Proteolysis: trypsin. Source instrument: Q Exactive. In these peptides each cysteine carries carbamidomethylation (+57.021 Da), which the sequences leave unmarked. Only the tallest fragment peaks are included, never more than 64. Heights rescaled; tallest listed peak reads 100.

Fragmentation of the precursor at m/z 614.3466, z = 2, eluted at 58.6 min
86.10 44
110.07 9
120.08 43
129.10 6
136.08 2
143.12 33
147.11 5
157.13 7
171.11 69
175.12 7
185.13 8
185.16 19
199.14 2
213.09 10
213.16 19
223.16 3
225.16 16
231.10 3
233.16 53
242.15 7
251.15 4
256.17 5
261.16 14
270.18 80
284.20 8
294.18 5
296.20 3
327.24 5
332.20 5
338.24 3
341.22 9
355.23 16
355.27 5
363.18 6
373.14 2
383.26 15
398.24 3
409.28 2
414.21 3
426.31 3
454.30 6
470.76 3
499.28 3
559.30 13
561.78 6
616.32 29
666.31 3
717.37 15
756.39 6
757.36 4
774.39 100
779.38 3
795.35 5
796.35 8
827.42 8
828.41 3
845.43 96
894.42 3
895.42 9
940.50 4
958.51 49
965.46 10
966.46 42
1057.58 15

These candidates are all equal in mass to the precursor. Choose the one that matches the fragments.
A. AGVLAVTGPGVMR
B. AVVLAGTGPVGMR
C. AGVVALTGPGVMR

Chosen: B (AVVLAGTGPVGMR).

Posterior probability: 99%
Peak assignments: 86.10 [immonium L/I]; 143.12 [a2+]; 157.13 [int(LA-CO)]; 171.11 [b2+]; 175.12 [y1+]; 185.13 [int(LA)]; 185.16 [int(VL-CO)]; 199.14 [int(VV)]; 213.16 [int(VL)]; 242.15 [int(LAG)]; 270.18 [b3+]; 284.20 [int(VLA)]; 341.22 [int(VLAG)]; 355.27 [a4+]; 363.18 [y3+]; 383.26 [b4+]; 414.21 [y9-H2O++]; 426.31 [a5+]; 454.30 [b5+]; 470.76 [y10-H2O++]; 559.30 [y5+]; 616.32 [y6+]; 717.37 [y7+]; 756.39 [y8-H2O+]; 757.36 [y8-NH3+]; 774.39 [y8+]; 827.42 [y9-H2O+]; 845.43 [y9+]; 940.50 [y10-H2O+]; 958.51 [y10+]; 1057.58 [y11+]
Probably co-isolated: FIAVENEEFK, charge 2, m/z 613.31; its peaks: 147.11 [y1+]; 261.16 [b2+]; 294.18 [y2+]; 332.20 [b3+]; 666.31 [y5+]; 795.35 [y6+]; 894.42 [y7+]; 965.46 [y8+]